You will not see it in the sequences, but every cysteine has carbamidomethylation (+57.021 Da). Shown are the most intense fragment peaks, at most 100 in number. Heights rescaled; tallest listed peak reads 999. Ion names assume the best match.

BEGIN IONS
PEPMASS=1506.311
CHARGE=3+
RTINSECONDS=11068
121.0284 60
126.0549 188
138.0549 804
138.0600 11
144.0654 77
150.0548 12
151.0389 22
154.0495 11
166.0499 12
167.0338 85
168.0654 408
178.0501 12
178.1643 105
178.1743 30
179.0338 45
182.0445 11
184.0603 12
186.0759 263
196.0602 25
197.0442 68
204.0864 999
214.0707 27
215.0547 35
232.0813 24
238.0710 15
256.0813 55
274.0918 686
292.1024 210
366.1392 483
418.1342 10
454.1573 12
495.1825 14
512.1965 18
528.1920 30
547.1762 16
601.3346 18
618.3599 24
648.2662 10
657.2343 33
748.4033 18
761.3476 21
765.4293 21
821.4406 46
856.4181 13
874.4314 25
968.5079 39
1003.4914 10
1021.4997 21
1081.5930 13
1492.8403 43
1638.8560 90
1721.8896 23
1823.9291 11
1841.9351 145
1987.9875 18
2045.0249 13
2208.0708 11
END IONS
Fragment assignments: y5 (618.3599), y6 +F (765.4293), b6 (648.2662), b7 +L (761.3476), b8 +I (874.4314), b9 +F (1021.4997), y5-17 (601.3346), y6-17 (748.4033), b8-18 (856.4181), b9-18 (1003.4914), HexNAc fragment (138.0549), HexNAc fragment (144.0654), HexNAc-2H2O (168.0654), HexNAc-H2O (186.0759), HexNAc (204.0864), NeuAc-H2O (274.0918), NeuAc (292.1024), HexHexNAc (366.1392), HexHexNAcFuc (512.1965), Hex2HexNAc (528.1920), HexHexNAcNeuAc (657.2343), Y0 (1638.8560), Y1 (1841.9351), Y1+Fuc (1987.9875), Y2 (2045.0249)
Peptide call: MTQESALIFPFLNK, glycosylated (about 2878 Da of glycan, composition uncertain) (90%)

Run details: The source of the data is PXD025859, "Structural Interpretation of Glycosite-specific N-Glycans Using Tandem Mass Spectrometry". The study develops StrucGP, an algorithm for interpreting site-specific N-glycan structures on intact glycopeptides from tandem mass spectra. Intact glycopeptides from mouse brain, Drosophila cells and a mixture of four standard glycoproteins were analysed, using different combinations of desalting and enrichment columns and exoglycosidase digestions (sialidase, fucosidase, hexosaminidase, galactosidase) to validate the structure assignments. Digestion: trypsin. Spectra were acquired by HCD fragmentation; the instrument was Orbitrap Fusion Lumos.